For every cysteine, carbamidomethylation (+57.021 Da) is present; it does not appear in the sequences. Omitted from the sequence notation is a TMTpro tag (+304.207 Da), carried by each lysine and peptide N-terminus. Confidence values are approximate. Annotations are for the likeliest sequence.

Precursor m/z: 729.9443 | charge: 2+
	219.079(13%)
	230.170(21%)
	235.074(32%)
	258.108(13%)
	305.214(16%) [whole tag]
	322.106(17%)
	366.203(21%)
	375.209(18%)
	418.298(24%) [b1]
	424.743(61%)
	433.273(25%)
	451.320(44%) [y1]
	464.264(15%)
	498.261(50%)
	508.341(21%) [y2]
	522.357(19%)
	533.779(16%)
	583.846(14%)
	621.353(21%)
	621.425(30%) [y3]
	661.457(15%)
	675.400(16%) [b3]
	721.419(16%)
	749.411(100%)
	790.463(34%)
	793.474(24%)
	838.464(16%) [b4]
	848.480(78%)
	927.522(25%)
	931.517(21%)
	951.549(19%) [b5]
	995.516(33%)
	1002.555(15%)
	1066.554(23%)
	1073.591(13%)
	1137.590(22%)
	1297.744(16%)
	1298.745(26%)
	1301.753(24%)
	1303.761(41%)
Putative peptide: LQEYLGK (0.99)
Calculated monoisotopic mass: 1457.8739 Da
Precursor mass error: +0.1 ppm
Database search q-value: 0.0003
Source protein: La-related protein 1 (LARP1, Q6PKG0)
Location: 1011-1017
Protein's organism: Homo sapiens
Residues the ladder does not order: Q2-E3

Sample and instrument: Sample source (organism): Homo sapiens. The study asks how threonine and the tRNA t6A-modifying enzyme YRDC support elevated translation in glioblastoma stem cells. Proteomes of patient-derived glioblastoma stem cells grown in control or threonine-altered medium were compared using multiplexed TMTpro labelling. Conditions of this sample: strain: GSC456; material: glioblastoma stem cells; health: glioblastoma; fraction: 04. The protein sample was treated with trypsin for digestion. Instrument used: Orbitrap Fusion Lumos. Fragmentation used: HCD.